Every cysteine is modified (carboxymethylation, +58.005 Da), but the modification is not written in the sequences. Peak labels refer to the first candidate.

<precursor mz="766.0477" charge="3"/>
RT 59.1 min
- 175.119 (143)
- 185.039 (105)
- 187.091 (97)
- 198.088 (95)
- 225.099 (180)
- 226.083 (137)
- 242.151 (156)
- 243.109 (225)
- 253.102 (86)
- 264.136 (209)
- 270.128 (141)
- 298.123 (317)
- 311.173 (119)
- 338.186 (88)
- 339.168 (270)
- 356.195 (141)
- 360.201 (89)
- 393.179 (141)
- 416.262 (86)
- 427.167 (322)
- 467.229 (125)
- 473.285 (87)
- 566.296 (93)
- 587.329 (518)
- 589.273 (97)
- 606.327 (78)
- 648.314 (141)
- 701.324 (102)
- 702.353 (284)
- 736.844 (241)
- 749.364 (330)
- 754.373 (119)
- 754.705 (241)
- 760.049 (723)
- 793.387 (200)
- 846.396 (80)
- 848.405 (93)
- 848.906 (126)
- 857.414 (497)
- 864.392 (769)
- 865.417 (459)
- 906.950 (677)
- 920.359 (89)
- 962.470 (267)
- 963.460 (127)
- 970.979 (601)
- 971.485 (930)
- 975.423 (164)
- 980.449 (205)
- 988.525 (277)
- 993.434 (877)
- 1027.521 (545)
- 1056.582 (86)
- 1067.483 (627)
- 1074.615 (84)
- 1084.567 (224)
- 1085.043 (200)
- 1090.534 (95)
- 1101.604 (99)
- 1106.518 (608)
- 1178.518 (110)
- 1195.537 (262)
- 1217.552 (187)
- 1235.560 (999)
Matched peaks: nothing assigned
First choice: no reliable match
Neutral mass: 2295.121 Da

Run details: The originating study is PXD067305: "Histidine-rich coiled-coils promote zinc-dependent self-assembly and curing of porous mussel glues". This sample is of Mytilus edulis origin. Enzyme used for proteolysis: trypsin. Instrument | Orbitrap Fusion.